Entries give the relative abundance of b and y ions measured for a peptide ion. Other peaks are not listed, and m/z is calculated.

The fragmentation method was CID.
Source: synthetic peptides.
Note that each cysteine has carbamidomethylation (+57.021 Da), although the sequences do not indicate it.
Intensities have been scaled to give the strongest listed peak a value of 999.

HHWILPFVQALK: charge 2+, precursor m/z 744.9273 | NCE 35
• 260.197;47 y2
• 275.125;281 b2
• 353.218;16 y6^2
• 458.287;31 y8^2
• 459.293;47 y4
• 461.204;94 b3
• 466.250;16 b7^2
• 558.361;62 y5
• 574.288;109 b4
• 579.814;62 b9^2
• 607.868;47 y10^2
• 615.333;187 b10^2
• 671.875;125 b11^2
• 676.398;999 y11^2
• 687.373;281 b5
• 705.429;94 y6
• 802.482;312 y7
• 915.566;234 y8
• 931.494;62 b7
• 1028.650;343 y9
• 1030.562;62 b8
• 1158.621;16 b9
• 1214.730;765 y10
• 1229.658;78 b10
• 1342.742;47 b11

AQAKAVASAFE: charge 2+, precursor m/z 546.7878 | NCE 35
• 200.103;82 b2
• 235.640;10 b5^2
• 271.140;61 b3
• 285.174;31 b6^2
• 295.129;459 y2
• 364.208;31 b8^2
• 366.166;133 y3
• 399.727;387 b9^2
• 447.240;61 y9^2
• 453.198;428 y4
• 470.272;112 b5
• 473.261;795 b10^2
• 511.269;428 y10^2
• 524.235;601 y5
• 569.341;469 b6
• 623.304;71 y6
• 640.378;479 b7
• 694.341;61 y7
• 727.410;285 b8
• 798.447;999 b9
• 822.436;71 y8
• 893.473;285 y9
• 945.515;469 b10
• 1021.531;20 y10

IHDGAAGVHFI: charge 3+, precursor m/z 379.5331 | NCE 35
• 132.102;37 y1
• 247.622;100 b5^2
• 251.150;50 b2
• 258.152;37 y4^2
• 279.170;112 y2
• 283.140;562 b6^2
• 286.663;999 y5^2
• 311.651;187 b7^2
• 322.182;849 y6^2
• 357.700;25 y7^2
• 361.185;100 b8^2
• 416.229;150 y3
• 423.199;25 b4
• 429.714;262 b9^2
• 494.236;687 b5
• 503.249;475 b10^2
• 512.254;724 y10^2
• 515.298;262 y4
• 565.273;412 b6
• 572.319;961 y5
• 622.294;37 b7
• 643.356;112 y6

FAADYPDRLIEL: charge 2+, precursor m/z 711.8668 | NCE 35
• 219.113;10 b2
• 261.145;80 y2
• 290.150;20 b3
• 374.229;30 y3
• 379.724;20 y6^2
• 405.177;90 b4
• 468.714;30 b8^2
• 487.313;30 y4
• 509.782;40 y8^2
• 525.256;70 b9^2
• 568.240;380 b5
• 581.798;230 b10^2
• 602.814;30 y10^2
• 638.333;70 y11^2
• 643.414;60 y5
• 646.320;999 b11^2
• 665.293;30 b6
• 758.441;30 y6
• 780.320;20 b7
• 855.493;539 y7
• 936.421;60 b8
• 1018.557;160 y8
• 1049.505;130 b9
• 1133.584;60 y9
• 1162.589;759 b10
• 1204.621;70 y10
• 1291.632;50 b11

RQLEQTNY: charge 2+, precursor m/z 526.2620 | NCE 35
• 182.081;366 y1
• 285.167;85 b2
• 296.124;353 y2
• 328.180;37 b5^2
• 378.704;158 b6^2
• 397.172;353 y3
• 398.251;366 b3
• 435.725;962 b7^2
• 654.273;146 y5
• 655.352;755 b5
• 756.400;609 b6
• 767.357;61 y6
• 870.443;999 b7

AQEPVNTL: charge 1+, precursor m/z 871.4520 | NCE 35
• 329.146;60 b3
• 347.193;20 y3
• 525.267;250 b5
• 543.314;999 y5
• 639.310;180 b6
• 672.356;220 y6
• 740.357;509 b7

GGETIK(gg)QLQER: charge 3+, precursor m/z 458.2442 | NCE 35
• 175.119;60 y1
• 216.614;30 y3^2
• 244.093;100 b3
• 273.156;120 y4^2
• 304.162;210 y2
• 337.185;200 y5^2
• 345.140;120 b4
• 350.685;110 b6^2
• 414.714;400 b7^2
• 432.220;899 y3
• 471.256;140 b8^2
• 514.796;370 y7^2
• 535.285;60 b9^2
• 545.304;649 y4
• 565.320;999 y8^2
• 599.807;20 b10^2
• 629.841;220 y9^2
• 673.363;230 y5
• 700.362;120 b6
• 828.421;80 b7
• 941.505;10 b8

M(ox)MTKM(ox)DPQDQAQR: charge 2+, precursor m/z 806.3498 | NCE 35
• 279.083;20 b2
• 374.215;20 y3
• 380.131;10 b3
• 502.273;360 y4
• 508.226;10 b4
• 617.300;90 y5
• 619.746;20 b10^2
• 655.261;20 b5
• 667.312;150 y11^2
• 745.359;20 y6
• 770.288;549 b6
• 842.411;999 y7
• 957.438;110 y8
• 995.399;20 b8
• 1104.474;170 y9
• 1110.426;240 b9
• 1309.522;20 b11
• 1333.616;20 y11
• 1437.581;20 b12